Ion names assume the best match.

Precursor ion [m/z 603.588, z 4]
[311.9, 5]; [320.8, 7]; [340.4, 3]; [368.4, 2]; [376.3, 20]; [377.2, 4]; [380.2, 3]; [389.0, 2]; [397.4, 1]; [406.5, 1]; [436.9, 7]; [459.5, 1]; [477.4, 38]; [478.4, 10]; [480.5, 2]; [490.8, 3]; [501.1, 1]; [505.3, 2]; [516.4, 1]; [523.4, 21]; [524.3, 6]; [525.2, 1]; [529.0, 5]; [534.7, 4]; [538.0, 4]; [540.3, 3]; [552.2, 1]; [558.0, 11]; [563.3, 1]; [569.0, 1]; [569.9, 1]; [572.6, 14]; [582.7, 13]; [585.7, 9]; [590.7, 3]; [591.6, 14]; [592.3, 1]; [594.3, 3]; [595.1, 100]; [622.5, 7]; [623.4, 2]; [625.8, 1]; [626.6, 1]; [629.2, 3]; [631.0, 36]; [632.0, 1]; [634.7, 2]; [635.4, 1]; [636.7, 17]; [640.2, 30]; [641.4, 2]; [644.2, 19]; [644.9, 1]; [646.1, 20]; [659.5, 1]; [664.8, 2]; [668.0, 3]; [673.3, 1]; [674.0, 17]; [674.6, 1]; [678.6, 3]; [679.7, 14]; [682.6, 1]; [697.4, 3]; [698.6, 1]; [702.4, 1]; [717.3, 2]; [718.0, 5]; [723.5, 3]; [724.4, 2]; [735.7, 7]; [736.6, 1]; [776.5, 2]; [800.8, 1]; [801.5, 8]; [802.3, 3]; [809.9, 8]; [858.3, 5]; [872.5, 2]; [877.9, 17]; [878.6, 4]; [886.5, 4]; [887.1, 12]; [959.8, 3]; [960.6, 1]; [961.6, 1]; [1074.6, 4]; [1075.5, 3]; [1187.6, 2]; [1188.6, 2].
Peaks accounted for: 376.3 = y(1), 477.4 = y(2), 640.2 = y(3), 320.8 = y(3)^2, 697.4 = y(4), 723.5 = b(4), 678.6 = b(10)^2, 886.5 = b(14)^2, 591.6 = b(14)^3, 646.1 = b(15)^3, 679.7 = b(16)^3, 622.5 = y(3)-18, 572.6 = b(8)^2 or b(13)^3, 877.9 = b(14)-18^2 or b(14)-17^2, 377.2 = y(1)+i, 478.4 = y(2)+i, 698.6 = y(4)+i, 724.4 = b(4)+i
Best match: (tmt)-IHQDGIHILVNMNGYTK(tmt) - firm
Mods: a TMT 6/10/11-plex tag on the N-terminus and a TMT 6/10/11-plex tag on K17; Elemental formula: C102[13C]8H177N27[15N]2O29S; Intensity explained: 34%; Bond coverage: 6 of 16; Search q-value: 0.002; From protein: UDP-N-acetylglucosamine--peptide N-acetylglucosaminyltransferase 110 kDa subunit (OGT, O15294); Position in protein: 628-644; Organism: Homo sapiens; Measured neutral mass: 2410.323 Da

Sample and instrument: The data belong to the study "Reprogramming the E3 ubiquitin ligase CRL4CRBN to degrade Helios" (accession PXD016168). Species: Homo sapiens. Sample conditions: run type: fraction series; strain: Jurkat; material: cells; health: T-cell acute lymphoblastic leukemia cell line; time: 4 hours; tmt channels: vehicle (DMSO) x3, ALV1 1 µM, ALV2 1 µM; fraction: 24. Proteolysis was carried out with trypsin. MS/MS on Orbitrap Fusion Lumos, fragmentation by CID. The fragment scans are low resolution (about ±0.5 m/z).